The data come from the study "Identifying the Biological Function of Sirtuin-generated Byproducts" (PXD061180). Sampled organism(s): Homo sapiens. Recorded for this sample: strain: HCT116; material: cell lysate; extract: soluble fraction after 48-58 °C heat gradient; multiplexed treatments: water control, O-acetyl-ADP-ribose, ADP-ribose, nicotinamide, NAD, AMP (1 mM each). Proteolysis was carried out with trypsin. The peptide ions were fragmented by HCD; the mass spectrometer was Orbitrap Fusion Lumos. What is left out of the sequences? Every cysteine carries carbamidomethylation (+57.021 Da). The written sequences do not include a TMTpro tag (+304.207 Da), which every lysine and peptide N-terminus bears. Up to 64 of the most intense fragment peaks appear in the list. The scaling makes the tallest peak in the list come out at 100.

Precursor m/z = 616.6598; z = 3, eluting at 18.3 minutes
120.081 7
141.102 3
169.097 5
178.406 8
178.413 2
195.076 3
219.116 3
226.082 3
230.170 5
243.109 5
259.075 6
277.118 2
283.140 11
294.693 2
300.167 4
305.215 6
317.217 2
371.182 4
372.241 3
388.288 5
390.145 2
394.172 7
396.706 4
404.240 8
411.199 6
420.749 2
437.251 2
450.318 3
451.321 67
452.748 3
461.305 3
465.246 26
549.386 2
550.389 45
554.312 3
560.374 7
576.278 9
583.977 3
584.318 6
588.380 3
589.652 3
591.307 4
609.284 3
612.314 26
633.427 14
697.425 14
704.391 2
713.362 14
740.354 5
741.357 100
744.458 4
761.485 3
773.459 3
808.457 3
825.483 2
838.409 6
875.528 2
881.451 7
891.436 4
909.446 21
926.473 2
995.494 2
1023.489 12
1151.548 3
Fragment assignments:
451.321,y1+
550.389,y2+
697.425,y3+
825.483,y4+
554.312,y7++
465.246,b1+
612.314,b2+
741.357,b3+
838.409,b4+
909.446,b5+
1023.489,b6+
1151.548,b7+
633.427,y3-CH4SO+
761.485,y4-CH4SO+
808.457,y4-NH3+
875.528,y5-CH4SO+
891.436,b5-H2O+
437.251,a1+
584.318,a2+
713.362,a3+
881.451,a5+
995.494,a6+
141.102,PA-CO internal
169.097,PA internal
243.109,NQ internal
277.118,FE internal
283.140,PAN internal
390.145,NQM[+15.9949] internal
411.199,PANQ internal
120.081,immonium F
305.215,cleaved tag
Peptide: CFEPANQM[+15.9949]VK
Est. probability: 99%
Other candidates: none
Modified residues: oxidation on M8
Elemental formula: C68[13C]14H132N16[15N]4O23S2
Theoretical neutral mass: 1846.9567 Da
Error: +0.5 ppm
Bond coverage: 9 of 9
Neutral mass: 1846.958 Da
Residues whose order the peaks leave open: none